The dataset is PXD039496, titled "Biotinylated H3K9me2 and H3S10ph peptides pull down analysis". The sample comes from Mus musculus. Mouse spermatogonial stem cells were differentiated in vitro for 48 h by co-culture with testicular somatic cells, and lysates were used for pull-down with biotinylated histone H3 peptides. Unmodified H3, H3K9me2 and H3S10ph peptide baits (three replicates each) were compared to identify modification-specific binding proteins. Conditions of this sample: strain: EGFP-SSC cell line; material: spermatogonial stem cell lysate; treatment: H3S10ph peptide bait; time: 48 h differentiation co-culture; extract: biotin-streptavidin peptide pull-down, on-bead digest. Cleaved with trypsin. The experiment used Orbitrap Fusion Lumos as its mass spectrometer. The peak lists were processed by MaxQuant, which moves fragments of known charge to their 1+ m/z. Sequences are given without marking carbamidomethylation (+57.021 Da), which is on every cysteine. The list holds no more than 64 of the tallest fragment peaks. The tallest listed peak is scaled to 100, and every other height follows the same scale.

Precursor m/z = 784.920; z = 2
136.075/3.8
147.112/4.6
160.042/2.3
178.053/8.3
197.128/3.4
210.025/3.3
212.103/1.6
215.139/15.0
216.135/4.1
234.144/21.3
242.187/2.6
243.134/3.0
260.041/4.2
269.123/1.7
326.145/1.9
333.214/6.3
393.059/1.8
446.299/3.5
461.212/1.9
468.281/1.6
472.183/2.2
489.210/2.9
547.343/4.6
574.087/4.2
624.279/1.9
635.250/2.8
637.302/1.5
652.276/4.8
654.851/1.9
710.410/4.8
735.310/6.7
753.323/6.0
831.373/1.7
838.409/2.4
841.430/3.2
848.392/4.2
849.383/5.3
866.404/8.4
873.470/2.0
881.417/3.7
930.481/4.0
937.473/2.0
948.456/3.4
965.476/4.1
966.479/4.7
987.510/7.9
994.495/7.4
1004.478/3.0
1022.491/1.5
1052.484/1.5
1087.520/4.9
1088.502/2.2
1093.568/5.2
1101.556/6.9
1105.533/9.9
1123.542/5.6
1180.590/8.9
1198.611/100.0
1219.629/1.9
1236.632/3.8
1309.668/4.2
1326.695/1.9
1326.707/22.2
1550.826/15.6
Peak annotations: 147.112: y1, 234.144: y2, 333.214: y3, 446.299: y4, 547.343: y5, 710.410: y6, 873.470: y7, 930.481: y8, 987.510: y9, 1101.556: y10, 1198.611: y11, 1326.707: y12, 243.134: b2, 468.281: b4, 1022.491: b9, 1123.542: b10, 1236.632: b11, 216.135: y2-H2O, 1180.590: y11-H2O, 1309.668: y12-NH3, 654.851: y12-H2O²⁺, 1004.478: b9-H2O, 1105.533: b10-H2O, 215.139: a2, 994.495: a9, 212.103: int PN, 242.187: int IK, 269.123: int PNG, 326.145: int PNGG, 489.210: int PNGGY, 652.276: int PNGGYY, 136.075: imm(Y)
Plausible peptides:
1. EIKPNGGYYTLVSK: confident, 99%
Elemental formula: C72H113N17O22; Monoisotopic mass: 1567.8246 Da; Matched intensity: 69%; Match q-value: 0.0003; From protein: Melanoma-associated antigen B4 (Mageb4, A2A9R3); Protein positions: 170-183; Neutral mass: 1567.825 Da; Residues the ladder does not order: E1-I2